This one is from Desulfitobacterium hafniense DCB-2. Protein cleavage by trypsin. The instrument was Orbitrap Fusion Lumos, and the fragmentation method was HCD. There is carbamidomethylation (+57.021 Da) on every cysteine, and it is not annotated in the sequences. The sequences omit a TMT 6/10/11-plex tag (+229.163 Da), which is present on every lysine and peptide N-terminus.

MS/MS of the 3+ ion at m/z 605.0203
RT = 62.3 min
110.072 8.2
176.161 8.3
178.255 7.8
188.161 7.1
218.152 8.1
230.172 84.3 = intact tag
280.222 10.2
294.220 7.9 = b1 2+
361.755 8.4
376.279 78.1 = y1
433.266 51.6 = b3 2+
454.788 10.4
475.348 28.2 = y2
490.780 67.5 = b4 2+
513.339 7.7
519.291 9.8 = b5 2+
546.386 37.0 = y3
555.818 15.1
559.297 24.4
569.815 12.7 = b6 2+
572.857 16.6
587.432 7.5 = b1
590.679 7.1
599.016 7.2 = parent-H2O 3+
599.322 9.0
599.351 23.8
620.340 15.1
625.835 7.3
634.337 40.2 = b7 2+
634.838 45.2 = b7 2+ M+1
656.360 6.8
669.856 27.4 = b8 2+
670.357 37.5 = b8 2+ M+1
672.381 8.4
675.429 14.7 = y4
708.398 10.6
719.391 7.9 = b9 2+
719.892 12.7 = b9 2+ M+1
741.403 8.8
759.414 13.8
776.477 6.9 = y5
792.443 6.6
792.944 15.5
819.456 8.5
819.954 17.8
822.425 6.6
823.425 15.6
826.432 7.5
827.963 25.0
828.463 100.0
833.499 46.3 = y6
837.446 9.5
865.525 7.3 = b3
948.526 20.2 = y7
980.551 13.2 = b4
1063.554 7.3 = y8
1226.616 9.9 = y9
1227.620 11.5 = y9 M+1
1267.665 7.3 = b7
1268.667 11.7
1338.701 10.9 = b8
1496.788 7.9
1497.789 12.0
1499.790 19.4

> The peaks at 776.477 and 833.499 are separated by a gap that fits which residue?
Peak-to-peak difference 57.022; matches glycine (G), residue mass 57.021.

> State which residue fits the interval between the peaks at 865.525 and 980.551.
The distance between the peaks is 115.026, which fits the residue mass of aspartate (D), 115.027.

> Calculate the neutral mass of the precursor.
Take the m/z, subtract 1.00728, multiply what remains by 3, and you get 1812.039 Da.

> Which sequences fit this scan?
- KYDDGTEAVK - near certain

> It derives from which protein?
Quaternary amine transport ATP-binding protein (Dhaf_2804, B8FXA9), residues 10 to 19.

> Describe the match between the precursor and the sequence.
Calc. m/z 605.0152, error +8.4 ppm.

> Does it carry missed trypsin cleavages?
missed=1; after K1.